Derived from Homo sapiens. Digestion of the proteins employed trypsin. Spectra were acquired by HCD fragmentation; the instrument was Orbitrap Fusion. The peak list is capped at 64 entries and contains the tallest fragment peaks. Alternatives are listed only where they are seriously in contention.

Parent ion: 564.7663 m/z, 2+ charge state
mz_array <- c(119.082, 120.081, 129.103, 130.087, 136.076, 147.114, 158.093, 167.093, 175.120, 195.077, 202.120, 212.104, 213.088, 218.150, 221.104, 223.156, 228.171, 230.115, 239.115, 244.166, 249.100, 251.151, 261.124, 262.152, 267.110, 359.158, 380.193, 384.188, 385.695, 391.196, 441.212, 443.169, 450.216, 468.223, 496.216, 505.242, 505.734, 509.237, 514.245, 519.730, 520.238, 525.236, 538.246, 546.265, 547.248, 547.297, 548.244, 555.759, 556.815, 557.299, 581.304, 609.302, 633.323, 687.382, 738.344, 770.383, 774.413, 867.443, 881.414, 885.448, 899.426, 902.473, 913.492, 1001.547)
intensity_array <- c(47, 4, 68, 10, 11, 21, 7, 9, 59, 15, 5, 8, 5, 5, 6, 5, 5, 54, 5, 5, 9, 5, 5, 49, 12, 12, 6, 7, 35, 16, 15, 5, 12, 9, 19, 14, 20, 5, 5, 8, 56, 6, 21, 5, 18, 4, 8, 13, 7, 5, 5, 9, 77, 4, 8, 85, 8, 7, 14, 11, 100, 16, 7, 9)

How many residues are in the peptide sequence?
It contains 9 residues.

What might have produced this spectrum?
TQEHIEESR [99%]

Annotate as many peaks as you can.
158.093 -> y1-NH3 | 175.120 -> y1 | 202.120 -> a2 | 212.104 -> b2-H2O | 213.088 -> b2-NH3 | 223.156 -> internal HI-CO | 230.115 -> b2 | 239.115 -> internal EH-CO | 249.100 -> internal EH-H2O | 251.151 -> internal HI | 262.152 -> y2 | 267.110 -> internal EH | 359.158 -> b3 | 380.193 -> internal EHI | 385.695 -> y6^2+ | 391.196 -> y3 | 441.212 -> y7-H2O^2+ | 450.216 -> y7^2+ | 468.223 -> a4 | 496.216 -> b4 | 505.242 -> y8-H2O^2+ | 505.734 -> y8-NH3^2+ | 509.237 -> internal EHIE | 514.245 -> y8^2+ | 520.238 -> y4 | 581.304 -> a5 | 609.302 -> b5 | 633.323 -> y5 | 738.344 -> b6 | 770.383 -> y6 | 881.414 -> y7-H2O | 899.426 -> y7
Probable co-eluting peptide: KVQSGNINAAK/2 at m/z 565.32, with 147.114 -> y1 | 218.150 -> y2 | 228.171 -> b2 | 687.382 -> y7 | 774.413 -> y8 | 902.473 -> y9 | 1001.547 -> y10